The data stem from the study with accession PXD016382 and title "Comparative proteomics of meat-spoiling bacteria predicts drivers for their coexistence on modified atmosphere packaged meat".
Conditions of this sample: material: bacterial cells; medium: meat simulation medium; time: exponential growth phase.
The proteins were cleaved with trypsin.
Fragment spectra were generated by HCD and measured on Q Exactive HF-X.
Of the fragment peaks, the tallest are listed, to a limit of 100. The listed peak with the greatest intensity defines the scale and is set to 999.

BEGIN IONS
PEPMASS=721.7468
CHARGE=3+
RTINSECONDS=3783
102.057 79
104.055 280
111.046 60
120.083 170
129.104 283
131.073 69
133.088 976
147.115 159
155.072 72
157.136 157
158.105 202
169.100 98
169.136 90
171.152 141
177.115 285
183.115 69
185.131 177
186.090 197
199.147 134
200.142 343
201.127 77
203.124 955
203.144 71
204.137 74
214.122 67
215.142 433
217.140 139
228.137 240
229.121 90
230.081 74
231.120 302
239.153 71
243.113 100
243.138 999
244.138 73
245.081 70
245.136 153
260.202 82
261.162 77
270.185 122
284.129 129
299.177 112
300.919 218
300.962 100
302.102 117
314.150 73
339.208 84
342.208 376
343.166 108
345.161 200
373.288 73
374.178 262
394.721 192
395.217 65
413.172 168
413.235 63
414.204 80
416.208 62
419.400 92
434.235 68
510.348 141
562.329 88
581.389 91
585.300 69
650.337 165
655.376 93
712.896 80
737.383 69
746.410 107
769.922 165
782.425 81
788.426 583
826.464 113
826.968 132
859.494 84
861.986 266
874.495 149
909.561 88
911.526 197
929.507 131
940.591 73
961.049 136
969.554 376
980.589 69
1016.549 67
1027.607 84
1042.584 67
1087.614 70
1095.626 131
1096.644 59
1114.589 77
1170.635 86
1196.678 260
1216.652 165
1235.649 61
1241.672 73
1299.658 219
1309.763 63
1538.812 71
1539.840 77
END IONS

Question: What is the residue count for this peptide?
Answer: 20 amino acid residues.

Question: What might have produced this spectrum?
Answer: LEVVAINDLTDASQLAHLLK
How sure: 99%
Alternative assignments: none found

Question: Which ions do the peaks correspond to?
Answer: 147.115: y1 | 260.202: y2 | 373.288: y3 | 510.348: y4 | 581.389: y5 | 909.561: y8 | 980.589: y9 | 1095.626: y10 | 1196.678: y11 | 1309.763: y12 | 655.376: y12++ | 712.896: y13++ | 1538.812: y14 | 769.922: y14++ | 826.464: y15++ | 861.986: y16++ | 911.526: y17++ | 961.049: y18++ | 243.138: b2 | 342.208: b3 | 129.104: y1-H2O | 1016.549: y19-H2O++ | 215.142: a2 | 270.185: internal VVA | 299.177: internal AIN | 343.166: internal IND | 414.204: internal AIND | 102.057: immonium E | 826.968: y15++ 13C

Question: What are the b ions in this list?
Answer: b2 and b3.

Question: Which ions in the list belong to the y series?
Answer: y1, y2, y3, y4, y5, y8, y9, y10, y11, y12, y13, y14, y15, y16, y17 and y18.